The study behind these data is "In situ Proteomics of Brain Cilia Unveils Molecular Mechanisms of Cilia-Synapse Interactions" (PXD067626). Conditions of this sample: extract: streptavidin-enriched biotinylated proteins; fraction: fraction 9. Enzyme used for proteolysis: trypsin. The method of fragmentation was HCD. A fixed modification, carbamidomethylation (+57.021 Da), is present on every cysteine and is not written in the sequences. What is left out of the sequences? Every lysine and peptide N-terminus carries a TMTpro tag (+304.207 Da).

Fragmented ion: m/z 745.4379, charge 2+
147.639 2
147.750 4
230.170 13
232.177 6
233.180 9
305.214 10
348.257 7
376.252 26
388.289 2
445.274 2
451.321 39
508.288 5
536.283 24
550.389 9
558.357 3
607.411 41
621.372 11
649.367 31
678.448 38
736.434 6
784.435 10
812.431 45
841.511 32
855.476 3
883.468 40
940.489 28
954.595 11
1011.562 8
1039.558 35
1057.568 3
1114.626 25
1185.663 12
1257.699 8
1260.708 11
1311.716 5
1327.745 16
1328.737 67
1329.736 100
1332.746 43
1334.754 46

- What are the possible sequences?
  {"ACLYAGVK": "99%"}

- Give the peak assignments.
  305.214,cleaved tag
348.257,a1
376.252,b1
451.321,y1
508.288,a2
536.283,b2
550.389,y2
607.411,y3
621.372,a3
649.367,b3
678.448,y4
736.434,prec-H2O²⁺
784.435,a4
812.431,b4
841.511,y5
855.476,a5
883.468,b5
940.489,b6
954.595,y6
1011.562,a7
1039.558,b7
1114.626,y7

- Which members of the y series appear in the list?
  y1, y2, y3, y4, y5, y6 and y7.

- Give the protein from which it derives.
  Glutamine synthetase (Glul, P15105), residues 182 to 189; number of other genes with the same peptide: 2.

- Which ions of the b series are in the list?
  b1, b2, b3, b4, b5, b6 and b7.

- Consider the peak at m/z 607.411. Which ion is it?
  That peak, m/z 607.411, is y3: the last 3 residues (GVK), charge 1+.